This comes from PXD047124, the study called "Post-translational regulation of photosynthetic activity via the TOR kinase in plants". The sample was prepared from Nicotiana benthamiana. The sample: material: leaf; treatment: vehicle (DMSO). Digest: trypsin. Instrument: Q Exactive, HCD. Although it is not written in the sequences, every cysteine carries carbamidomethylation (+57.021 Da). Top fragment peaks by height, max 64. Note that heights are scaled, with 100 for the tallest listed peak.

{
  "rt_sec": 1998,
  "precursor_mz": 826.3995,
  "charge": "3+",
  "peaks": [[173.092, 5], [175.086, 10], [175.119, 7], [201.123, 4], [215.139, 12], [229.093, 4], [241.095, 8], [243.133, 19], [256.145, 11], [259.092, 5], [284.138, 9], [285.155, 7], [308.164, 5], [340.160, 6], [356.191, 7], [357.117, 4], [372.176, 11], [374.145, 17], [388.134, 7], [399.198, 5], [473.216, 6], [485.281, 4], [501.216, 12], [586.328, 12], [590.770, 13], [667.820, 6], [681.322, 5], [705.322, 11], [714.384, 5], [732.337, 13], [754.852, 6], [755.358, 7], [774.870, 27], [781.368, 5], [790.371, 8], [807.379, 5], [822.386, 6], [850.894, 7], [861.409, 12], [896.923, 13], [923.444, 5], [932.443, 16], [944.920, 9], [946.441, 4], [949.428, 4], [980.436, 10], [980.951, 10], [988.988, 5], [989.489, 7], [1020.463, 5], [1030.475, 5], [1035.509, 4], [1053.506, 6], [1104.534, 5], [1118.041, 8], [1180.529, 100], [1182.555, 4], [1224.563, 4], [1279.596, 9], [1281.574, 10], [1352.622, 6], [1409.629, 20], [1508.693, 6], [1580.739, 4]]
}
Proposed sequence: IEEEIAAAAAVGAGGFAFHEHHDK 99%
PTMs: none
Formula: C110H161N31O35
Theoretical neutral mass: 2476.1771 Da
Precursor error: -0.2 ppm
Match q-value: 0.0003
Observed mass: 2476.177 Da
Stretches of unproven order: G15-F16, F18-H21, H22-K24
Marked peaks: [(215.14, "a2"), (243.13, "b2"), (285.16, "internal AAAA"), (372.18, "b3"), (388.13, "internal EEE"), (399.20, "y3"), (501.22, "b4"), (705.32, "y13²⁺"), (754.85, "y14²⁺"), (755.36, "y14²⁺+i"), (781.37, "y15-H2O²⁺"), (790.37, "y15²⁺"), (861.41, "y17²⁺"), (896.92, "y18²⁺"), (923.44, "y19-H2O²⁺"), (932.44, "y19²⁺"), (949.43, "y7"), (988.99, "y20²⁺"), (989.49, "y20²⁺+i"), (1020.46, "y8"), (1053.51, "y21²⁺"), (1118.04, "y22²⁺"), (1182.56, "y23²⁺"), (1224.56, "y10"), (1281.57, "y11"), (1352.62, "y12"), (1409.63, "y13"), (1508.69, "y14")]